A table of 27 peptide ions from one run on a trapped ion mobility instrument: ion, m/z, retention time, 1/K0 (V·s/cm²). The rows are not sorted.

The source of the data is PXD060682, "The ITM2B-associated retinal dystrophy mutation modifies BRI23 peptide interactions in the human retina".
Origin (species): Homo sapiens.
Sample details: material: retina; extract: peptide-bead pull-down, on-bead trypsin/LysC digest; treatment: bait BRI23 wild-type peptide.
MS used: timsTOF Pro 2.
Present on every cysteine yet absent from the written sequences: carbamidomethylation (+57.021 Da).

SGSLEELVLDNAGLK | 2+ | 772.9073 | 39.5 min | 1.036
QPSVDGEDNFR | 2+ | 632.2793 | 13.3 min | 0.944
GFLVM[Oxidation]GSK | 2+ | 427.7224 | 23.9 min | 0.770
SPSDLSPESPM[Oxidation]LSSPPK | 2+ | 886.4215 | 24.8 min | 1.092
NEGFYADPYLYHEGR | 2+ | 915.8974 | 27.4 min | 1.113
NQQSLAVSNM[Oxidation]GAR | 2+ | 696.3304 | 15.1 min | 0.964
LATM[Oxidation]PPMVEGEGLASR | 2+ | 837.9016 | 30.7 min | 1.075
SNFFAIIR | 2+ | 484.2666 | 35.6 min | 0.832
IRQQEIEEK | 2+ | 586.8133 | 6.6 min | 0.894
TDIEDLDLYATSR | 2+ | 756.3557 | 31.9 min | 1.043
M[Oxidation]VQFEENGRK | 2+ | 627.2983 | 8.6 min | 0.911
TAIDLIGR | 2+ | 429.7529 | 23.5 min | 0.788
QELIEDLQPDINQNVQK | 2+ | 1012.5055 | 31.1 min | 1.202
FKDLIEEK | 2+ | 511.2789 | 15.3 min | 0.877
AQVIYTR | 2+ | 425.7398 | 10.6 min | 0.790
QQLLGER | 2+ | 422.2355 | 11.8 min | 0.789
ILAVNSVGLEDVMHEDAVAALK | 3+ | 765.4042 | 40.0 min | 1.037
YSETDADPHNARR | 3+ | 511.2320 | 6.1 min | 0.751
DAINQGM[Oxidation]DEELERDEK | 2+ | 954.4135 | 20.3 min | 1.130
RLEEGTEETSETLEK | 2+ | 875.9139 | 11.0 min | 1.080
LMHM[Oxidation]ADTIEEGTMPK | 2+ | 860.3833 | 23.6 min | 1.102
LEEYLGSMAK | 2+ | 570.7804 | 21.2 min | 0.892
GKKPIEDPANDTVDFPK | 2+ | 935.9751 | 17.4 min | 1.126
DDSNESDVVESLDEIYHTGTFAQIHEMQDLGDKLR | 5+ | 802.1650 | 42.2 min | 1.004
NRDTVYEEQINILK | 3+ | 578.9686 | 27.0 min | 0.870
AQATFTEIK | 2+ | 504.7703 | 16.3 min | 0.861
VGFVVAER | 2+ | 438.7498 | 19.4 min | 0.791